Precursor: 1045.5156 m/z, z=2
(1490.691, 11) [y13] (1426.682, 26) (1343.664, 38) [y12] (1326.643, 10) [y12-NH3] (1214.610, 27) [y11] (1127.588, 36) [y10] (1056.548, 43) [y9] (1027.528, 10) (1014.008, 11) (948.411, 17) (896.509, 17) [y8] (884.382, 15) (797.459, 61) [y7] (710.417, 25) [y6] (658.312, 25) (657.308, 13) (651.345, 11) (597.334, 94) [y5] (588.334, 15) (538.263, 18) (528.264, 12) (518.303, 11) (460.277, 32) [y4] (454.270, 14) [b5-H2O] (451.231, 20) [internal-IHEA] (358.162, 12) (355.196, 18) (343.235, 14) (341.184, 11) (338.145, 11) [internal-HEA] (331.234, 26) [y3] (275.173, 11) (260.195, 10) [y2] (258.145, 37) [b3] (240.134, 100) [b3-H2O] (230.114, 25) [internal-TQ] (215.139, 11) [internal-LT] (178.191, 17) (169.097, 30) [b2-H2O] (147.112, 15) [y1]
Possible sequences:
1) VSALTQM[Oxidation]ESAC[Carbamidomethyl]VSIHEALK - high, 99%
Mods: oxidation on M7 and carbamidomethylation on C11; Explained intensity: 72%; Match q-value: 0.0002; Measured neutral mass: 2089.017 Da

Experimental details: Proteins were subjected to digestion with trypsin. MS used: Orbitrap Fusion Lumos.